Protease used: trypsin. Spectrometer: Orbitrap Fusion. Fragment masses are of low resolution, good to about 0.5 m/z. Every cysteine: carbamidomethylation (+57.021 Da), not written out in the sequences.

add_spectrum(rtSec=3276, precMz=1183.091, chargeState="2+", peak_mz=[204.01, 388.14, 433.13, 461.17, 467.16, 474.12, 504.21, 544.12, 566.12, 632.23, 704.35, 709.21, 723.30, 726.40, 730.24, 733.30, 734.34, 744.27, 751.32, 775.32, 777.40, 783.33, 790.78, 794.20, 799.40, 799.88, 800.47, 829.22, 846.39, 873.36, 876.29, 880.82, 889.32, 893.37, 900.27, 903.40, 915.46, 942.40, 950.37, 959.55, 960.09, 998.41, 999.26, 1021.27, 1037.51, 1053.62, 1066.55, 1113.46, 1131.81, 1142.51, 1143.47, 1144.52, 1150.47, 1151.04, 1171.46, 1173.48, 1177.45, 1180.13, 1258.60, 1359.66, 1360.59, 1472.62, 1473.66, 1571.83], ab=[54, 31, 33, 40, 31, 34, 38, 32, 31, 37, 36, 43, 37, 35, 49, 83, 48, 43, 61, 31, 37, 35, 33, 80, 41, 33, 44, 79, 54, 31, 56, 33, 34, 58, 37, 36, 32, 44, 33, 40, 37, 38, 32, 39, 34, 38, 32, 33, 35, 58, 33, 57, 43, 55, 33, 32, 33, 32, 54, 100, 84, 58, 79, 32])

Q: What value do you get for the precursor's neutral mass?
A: Taking the proton mass 1.00728 off the m/z and then multiplying by 2 gives 2364.167 Da.

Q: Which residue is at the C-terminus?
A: The residue is lysine (K).

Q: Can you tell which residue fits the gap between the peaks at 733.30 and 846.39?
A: Observed difference: 113.09. Matching residue: leucine or isoleucine (L/I). Residue mass: 113.08.

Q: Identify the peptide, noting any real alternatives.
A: AM(+15.99)LEDM(+15.99)AVLTNGQLITEDAGLK
Certainty: almost certain, 99%

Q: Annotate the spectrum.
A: {"388.14": "y4", "461.17": "b4", "632.23": "y6", "723.30": "b6", "733.30": "y7", "734.34": "y7 13C", "794.20": "b7", "846.39": "y8", "893.37": "b8", "959.55": "y9", "1144.52": "y11", "1258.60": "y12", "1359.66": "y13", "1360.59": "y13 13C", "1472.62": "y14", "1571.83": "y15"}

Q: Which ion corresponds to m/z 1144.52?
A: The peak at m/z 1144.52 belongs to y11, i.e. the last 11 residues (GQLITEDAGLK), charge 1+.

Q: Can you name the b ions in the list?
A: b4, b6, b7 and b8.